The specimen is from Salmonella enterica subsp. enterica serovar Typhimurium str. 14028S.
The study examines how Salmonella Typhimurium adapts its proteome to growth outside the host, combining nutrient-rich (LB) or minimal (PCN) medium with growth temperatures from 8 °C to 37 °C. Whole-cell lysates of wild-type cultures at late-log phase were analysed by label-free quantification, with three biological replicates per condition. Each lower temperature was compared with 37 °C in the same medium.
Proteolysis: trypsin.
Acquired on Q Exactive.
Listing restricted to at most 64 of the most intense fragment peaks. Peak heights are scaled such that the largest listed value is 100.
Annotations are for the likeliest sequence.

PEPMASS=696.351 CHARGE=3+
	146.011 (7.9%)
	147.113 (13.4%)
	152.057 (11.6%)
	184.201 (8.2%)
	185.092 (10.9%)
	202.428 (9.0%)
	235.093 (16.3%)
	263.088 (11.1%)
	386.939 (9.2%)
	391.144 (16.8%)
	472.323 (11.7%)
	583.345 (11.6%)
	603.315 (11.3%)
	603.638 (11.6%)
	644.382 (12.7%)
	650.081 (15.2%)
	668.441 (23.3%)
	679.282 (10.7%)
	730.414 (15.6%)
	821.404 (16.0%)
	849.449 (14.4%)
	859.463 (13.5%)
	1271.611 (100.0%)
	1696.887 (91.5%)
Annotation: 472.323 [y4], 859.463 [y9], 1271.611 [y13], 1696.887 [y17], 263.088 [b2], 391.144 [b3], 235.093 [a2], 185.092 [int PS]
Peptide: MMQPSIKPADEGSAGDIIAR (confidence 90%)
PTMs: none | Monoisotopic mass: 2086.0187 Da | Intensity explained: 57% | Bond coverage: 5 of 19 | Precursor neutral mass: 2086.031 Da | Residues the ladder does not order: P4-K7, P8-E11, G12-D16, I17-R20